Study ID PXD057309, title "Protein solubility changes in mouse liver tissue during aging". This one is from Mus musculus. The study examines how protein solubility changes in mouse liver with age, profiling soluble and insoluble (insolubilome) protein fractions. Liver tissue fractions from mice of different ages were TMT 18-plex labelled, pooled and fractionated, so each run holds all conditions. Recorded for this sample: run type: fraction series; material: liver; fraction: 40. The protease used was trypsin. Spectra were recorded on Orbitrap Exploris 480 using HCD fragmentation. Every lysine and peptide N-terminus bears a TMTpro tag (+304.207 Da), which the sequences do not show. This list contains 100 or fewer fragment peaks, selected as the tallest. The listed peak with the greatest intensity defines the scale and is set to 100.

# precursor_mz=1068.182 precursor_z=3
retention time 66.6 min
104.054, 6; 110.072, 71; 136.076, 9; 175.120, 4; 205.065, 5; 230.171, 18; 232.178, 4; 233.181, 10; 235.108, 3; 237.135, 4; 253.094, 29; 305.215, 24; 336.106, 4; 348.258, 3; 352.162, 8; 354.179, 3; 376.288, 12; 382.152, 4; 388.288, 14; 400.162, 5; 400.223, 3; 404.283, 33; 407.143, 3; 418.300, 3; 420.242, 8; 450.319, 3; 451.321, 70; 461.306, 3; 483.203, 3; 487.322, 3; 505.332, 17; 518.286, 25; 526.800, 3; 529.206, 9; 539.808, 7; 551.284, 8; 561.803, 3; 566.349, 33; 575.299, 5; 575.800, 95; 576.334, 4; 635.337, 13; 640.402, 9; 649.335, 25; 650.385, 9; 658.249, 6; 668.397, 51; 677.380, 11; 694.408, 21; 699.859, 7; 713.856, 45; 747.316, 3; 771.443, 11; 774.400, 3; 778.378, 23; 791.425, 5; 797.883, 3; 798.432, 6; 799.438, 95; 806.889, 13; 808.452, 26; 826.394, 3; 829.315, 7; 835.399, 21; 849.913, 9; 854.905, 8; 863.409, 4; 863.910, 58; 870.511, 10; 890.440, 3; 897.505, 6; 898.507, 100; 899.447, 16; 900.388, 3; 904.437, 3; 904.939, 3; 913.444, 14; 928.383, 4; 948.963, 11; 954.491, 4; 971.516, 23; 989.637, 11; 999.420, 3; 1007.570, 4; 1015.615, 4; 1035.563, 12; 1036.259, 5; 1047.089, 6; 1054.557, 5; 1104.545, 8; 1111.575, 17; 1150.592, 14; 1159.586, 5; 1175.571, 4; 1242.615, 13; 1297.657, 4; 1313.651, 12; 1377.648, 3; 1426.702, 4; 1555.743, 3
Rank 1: VTYMVHDFEEGGGVAM[Oxidation]GMYNQDK
ID confidence: more likely than not
Close rivals: VTYMVHDFEEGGGVAMGM[Oxidation]YNQDK [less likely]
Same sequence; the site is what is uncertain.
Protein match: Isocitrate dehydrogenase [NADP] cytoplasmic (Idh1, O88844); Residues: 165-187; Taxon: Mus musculus
Fragment assignments, taking the likeliest candidate: M immonium = 104.054, H immonium = 110.072, Y immonium = 136.076, internal M[Oxidation]G = 205.065, internal VH = 237.135, internal HD = 253.094, tag ion = 305.215, internal M[Oxidation]GM = 336.106, internal VHD = 352.162, a1 = 376.288, internal HDF = 400.162, b1 = 404.283, internal AM[Oxidation]GM = 407.143, y1 = 451.321, internal MVHD = 483.203, b2-H2O = 487.322, b2 = 505.332, b6++ = 518.286, internal HDFE = 529.206, y2 = 566.349, b7++ = 575.800, a3 = 640.402, b8++ = 649.335, b3-H2O = 650.385, b3 = 668.397, y3-NH3 = 677.380, y3 = 694.408, b9++ = 713.856, a4 = 771.443, b10++ = 778.378, y4-NH3 = 791.425, b11-H2O++ = 797.883, b4 = 799.438, b11++ = 806.889, y4 = 808.452, b12-H2O++ = 826.394, b12++ = 835.399, b13-H2O++ = 854.905, b13++ = 863.910, a5 = 870.511, b5 = 898.507, b14-H2O++ = 904.437, b14-H2O++ iso1 = 904.939, b14++ = 913.444, b15++ = 948.963, y5-NH3 = 954.491, y5 = 971.516, a6 = 1007.570, b6 = 1035.563, b7 = 1150.592, y7 = 1159.586, y8-CH4SO = 1242.615, b8 = 1297.657, y9-CH4SO = 1313.651, y9 = 1377.648, b9 = 1426.702, b10 = 1555.743